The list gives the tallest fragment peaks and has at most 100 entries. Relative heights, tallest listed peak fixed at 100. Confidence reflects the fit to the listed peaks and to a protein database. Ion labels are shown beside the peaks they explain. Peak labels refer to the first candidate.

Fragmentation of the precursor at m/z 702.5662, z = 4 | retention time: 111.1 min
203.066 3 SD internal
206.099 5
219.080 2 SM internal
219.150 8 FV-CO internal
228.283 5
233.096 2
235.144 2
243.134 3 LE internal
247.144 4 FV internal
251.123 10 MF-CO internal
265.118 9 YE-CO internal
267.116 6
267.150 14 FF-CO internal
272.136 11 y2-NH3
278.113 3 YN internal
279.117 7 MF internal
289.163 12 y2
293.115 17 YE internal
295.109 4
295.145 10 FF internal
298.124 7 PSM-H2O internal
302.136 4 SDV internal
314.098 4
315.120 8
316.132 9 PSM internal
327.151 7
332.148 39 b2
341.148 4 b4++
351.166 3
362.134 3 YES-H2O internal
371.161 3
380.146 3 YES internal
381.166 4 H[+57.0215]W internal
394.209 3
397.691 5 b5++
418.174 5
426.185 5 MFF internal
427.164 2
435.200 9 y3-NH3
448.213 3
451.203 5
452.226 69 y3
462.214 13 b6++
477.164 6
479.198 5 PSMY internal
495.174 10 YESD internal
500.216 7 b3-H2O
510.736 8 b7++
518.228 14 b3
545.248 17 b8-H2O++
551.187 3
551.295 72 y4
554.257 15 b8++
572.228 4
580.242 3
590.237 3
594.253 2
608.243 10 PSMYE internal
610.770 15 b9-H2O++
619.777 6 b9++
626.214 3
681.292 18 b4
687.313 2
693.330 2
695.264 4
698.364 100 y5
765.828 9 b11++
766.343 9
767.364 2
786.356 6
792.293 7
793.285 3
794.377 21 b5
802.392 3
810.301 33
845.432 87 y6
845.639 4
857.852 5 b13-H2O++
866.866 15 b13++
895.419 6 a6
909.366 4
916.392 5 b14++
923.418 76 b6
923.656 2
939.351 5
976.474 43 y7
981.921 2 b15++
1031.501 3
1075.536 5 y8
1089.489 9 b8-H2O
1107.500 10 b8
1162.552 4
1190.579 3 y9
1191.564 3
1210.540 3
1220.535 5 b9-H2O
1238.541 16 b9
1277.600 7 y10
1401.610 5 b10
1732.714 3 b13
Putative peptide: HH[+57.0215]WYLEPSMYESDVMFFVYNR (prob. 35%); alternatively H[+57.0215]HWYLEPSMYESDVMFFVYNR (prob. 35%)
Positional isomers that this scan does not fully resolve.

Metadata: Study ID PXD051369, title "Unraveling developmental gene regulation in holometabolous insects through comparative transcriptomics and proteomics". The sample derives from Bombyx mori. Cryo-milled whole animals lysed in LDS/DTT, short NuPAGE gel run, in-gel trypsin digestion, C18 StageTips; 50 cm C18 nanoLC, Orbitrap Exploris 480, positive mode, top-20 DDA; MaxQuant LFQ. Sample conditions: material: whole animal; time: egg, freshly laid (white); stage: egg. Enzyme used for proteolysis: trypsin. Fragment spectra were generated by HCD and measured on Orbitrap Exploris 480.